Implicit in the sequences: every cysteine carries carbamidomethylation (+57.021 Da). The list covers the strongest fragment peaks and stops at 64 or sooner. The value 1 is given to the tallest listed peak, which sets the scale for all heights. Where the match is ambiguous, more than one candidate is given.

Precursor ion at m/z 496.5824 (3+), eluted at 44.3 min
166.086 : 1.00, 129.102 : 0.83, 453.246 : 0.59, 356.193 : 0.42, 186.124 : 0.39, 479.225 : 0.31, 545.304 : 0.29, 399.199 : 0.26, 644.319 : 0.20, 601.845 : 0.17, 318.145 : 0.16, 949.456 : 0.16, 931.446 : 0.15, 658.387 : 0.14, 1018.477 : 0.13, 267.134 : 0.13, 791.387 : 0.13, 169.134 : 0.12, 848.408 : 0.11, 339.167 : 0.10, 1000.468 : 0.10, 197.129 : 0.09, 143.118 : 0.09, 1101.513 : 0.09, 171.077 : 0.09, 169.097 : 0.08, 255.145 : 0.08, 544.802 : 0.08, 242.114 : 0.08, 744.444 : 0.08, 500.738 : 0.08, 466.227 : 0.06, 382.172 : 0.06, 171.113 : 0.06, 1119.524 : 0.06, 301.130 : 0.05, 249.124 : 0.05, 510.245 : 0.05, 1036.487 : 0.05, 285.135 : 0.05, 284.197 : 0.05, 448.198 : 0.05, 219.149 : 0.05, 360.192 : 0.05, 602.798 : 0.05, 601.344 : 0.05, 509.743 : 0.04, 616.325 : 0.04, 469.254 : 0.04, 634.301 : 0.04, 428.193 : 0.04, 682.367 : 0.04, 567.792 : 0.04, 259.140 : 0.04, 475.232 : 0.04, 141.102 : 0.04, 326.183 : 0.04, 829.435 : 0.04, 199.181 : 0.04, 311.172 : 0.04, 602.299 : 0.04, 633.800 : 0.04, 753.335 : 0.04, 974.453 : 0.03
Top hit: GKPVYHFFGTSTF (99%)
Mods: none; Elemental formula: C73H98N16O18; Calculated monoisotopic mass: 1486.7245 Da; Cleavages seen: 7 of 12; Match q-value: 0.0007; Cleavage: one end was not made by the enzyme
Ions assigned:
- 166.086: y1
- 169.097: b2-NH3
- 186.124: b2
- 249.124: y2-H2O
- 267.134: y2
- 360.192: internal-PVY
- 448.198: internal-YHF
- 545.304: b5
- 567.792: b10^2+
- 602.299: b11-H2O^2+
- 602.798: b11-NH3^2+
- 644.319: internal-PVYHF
- 682.367: b6
- 791.387: internal-PVYHFF
- 829.435: b7

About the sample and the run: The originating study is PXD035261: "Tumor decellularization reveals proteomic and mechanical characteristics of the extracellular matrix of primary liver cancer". Organism: Homo sapiens. The protease used was trypsin. Instrument used: Orbitrap Fusion Lumos. Fragmentation used: HCD.